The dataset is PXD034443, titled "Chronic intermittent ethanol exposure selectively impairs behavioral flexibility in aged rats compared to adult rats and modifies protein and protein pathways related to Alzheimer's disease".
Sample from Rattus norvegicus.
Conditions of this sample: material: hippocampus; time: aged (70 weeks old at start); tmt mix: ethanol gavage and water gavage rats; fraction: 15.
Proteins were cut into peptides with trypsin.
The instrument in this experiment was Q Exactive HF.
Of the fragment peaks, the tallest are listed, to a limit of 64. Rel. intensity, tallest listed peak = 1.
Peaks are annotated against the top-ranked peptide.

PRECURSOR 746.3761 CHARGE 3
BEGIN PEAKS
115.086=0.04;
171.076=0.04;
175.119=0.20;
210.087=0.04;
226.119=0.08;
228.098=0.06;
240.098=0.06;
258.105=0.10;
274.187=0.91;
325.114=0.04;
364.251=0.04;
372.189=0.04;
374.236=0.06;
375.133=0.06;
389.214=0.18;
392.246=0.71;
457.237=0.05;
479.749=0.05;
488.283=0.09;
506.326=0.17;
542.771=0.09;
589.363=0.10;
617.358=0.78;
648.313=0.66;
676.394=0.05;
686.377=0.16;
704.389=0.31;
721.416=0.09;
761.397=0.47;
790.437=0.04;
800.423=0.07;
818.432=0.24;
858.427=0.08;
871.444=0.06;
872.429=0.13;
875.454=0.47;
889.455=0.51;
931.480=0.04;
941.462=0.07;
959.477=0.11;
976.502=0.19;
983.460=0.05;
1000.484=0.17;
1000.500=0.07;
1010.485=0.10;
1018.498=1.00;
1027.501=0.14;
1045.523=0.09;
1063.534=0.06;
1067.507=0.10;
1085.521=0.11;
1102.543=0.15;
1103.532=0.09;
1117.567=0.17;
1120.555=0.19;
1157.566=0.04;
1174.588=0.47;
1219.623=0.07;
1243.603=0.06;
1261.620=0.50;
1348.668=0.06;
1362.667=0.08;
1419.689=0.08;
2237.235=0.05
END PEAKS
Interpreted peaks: 175.119 y(1), 274.187 y(2), 389.214 y(3), 488.283 y(4), 648.313 y(5), 761.397 y(6), 889.455 y(7), 1018.498 y(8), 1117.567 y(9), 1174.588 y(10), 1261.620 y(11), 1362.667 y(12), 1419.689 y(13), 392.246 b(1), 617.358 b(3), 704.389 b(4), 818.432 b(5), 875.454 b(6), 976.502 b(7), 1063.534 b(8), 1120.555 b(9), 1219.623 b(10), 1348.668 b(11), 372.189 y(3)-NH3, 871.444 y(7)-H2O, 872.429 y(7)-NH3, 1000.484 y(8)-H2O, 1157.566 y(10)-NH3, 1243.603 y(11)-H2O, 686.377 b(4)-H2O, 800.423 b(5)-H2O, 858.427 b(6)-NH3, 959.477 b(7)-NH3, 1045.523 b(8)-H2O, 1102.543 b(9)-H2O, 1103.532 b(9)-NH3, 364.251 a(1), 589.363 a(3), 676.394 a(4), 790.437 a(5), 226.119 int PQ, 375.133 int C(+57.02)VD
Proposed peptide: (+304.21)-SPQSNGTSGVEQIC(+57.02)VDVR - 0.99
Theoretical neutral mass: 2236.1078 Da; Share of listed intensity explained: 86%; Protein match: Neuronal membrane glycoprotein M6-b (Gpm6b, Q9JJK1); Position in protein: 173-190; Species: Rattus norvegicus; Measured neutral mass: 2236.106 Da; Order taken from the database: P2-Q3